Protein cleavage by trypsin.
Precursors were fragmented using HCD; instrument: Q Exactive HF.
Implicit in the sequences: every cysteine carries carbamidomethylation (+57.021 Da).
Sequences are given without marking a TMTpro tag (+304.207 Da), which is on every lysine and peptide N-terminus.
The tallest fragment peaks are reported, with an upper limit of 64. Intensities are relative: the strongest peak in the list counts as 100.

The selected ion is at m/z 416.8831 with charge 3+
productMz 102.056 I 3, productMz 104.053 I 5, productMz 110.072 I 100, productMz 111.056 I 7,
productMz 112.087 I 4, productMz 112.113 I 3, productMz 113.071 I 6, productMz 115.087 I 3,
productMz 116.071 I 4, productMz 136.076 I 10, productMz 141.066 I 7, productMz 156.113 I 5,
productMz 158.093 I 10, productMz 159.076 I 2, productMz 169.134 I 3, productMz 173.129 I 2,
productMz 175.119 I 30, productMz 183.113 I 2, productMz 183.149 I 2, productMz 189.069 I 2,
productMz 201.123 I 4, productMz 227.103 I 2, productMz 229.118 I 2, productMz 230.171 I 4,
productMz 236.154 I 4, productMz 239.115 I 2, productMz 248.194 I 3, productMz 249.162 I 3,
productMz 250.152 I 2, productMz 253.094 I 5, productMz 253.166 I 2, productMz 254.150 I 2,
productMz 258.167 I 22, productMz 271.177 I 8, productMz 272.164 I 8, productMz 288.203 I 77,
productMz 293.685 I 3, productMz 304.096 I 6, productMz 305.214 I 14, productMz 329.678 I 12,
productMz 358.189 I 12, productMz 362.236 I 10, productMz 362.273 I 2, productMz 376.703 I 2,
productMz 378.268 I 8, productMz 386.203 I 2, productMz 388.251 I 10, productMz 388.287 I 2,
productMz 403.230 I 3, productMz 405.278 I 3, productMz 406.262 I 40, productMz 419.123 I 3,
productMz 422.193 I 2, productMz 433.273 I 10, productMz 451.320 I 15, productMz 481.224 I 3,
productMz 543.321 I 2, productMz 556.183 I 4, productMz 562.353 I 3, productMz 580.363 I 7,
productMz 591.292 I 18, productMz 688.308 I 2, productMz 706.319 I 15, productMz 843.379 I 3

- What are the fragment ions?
  104.053 immonium M, 110.072 immonium H, 112.087 immonium R-NH3, 158.093 y1-NH3, 175.119 y1, 189.069 int GM, 201.123 int DL-CO, 229.118 int DL, 253.094 int HD, 271.177 y2-NH3, 272.164 b2²⁺, 288.203 y2, 304.096 int DGM, 305.214 cleaved tag, 329.678 b3²⁺, 358.189 b4²⁺, 378.268 a1, 386.203 y3-NH3, 403.230 y3, 406.262 b1, 419.123 int DGMD, 422.193 y7²⁺, 481.224 b6²⁺, 543.321 b2, 591.292 y5, 688.308 y6-H2O, 706.319 y6, 843.379 y7

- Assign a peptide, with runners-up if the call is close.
  1. THDGMDLR (firm)

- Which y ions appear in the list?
  y1, y2, y3, y5, y6 and y7.

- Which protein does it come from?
  Guanosine nucleotide diphosphate dissociation inhibitor 1 (GDI1, Q96254), residues 156 to 163; it is shared, with other genes numbering 1.

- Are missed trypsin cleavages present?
  The peptide contains none.

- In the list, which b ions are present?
  b1, b2, b3, b4 and b6.